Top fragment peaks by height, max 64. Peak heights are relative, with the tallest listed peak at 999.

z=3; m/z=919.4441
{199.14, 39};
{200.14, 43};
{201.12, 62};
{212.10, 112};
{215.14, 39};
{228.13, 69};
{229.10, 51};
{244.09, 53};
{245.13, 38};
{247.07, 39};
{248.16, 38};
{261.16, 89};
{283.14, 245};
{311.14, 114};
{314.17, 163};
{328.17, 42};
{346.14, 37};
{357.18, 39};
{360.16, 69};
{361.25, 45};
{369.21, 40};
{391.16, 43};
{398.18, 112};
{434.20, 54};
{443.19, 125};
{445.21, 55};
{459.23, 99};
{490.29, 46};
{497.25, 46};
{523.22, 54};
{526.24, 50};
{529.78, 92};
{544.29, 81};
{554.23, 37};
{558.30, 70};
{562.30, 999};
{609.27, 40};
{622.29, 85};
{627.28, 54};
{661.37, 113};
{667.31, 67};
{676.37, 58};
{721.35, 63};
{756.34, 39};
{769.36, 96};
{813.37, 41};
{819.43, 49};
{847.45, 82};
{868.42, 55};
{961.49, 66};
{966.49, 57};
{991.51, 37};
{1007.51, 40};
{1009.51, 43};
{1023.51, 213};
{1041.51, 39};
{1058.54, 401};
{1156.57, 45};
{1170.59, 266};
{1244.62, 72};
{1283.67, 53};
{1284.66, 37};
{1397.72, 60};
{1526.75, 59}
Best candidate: VVDMLYFPMVDTTWPNWVPGFGGK (very strong)
Formula: C132H186N28O33S2
Theoretical neutral mass: 2755.3179 Da
Precursor error: -2.7 ppm
Intensity explained: 60%
Backbone bonds with an ion: 11 of 23
Observed mass: 2755.310 Da
Annotated peaks: b2 (199.14), int(PN) (212.10), int(PM) (229.10), int(ML) (245.13), int(DM) (247.07), y3 (261.16), int(YF-CO) (283.14), int(YF) (311.14), b3 (314.17), int(PMV) (328.17), int(VDM) (346.14), int(DML) (360.16), int(WPN) (398.18), int(PMVD) (443.19), b4 (445.21), int(VDML) (459.23), int(PNWV) (497.25), y10²⁺ (529.78), b5 (558.30), y6 (562.30), y7 (661.37), y8 (847.45), y9 (961.49), y10-NH3 (1041.51), y10 (1058.54), y20²⁺ (1156.57), y11 (1244.62)

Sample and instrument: The sample was taken from Maribacter sp. MAR_2009_72. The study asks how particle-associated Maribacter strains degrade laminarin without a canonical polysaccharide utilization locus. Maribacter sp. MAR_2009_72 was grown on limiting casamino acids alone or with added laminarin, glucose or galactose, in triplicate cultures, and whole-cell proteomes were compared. The sample: strain: MAR_2009_72 (DSM 29384); material: cells; medium: HaHa_100V with 0.3 g/L casamino acids; treatment: galactose; dose: 2 g/L; time: harvest at OD600 0.25. Cleavage enzyme: trypsin. The instrument was Q Exactive HF, and the fragmentation method was HCD.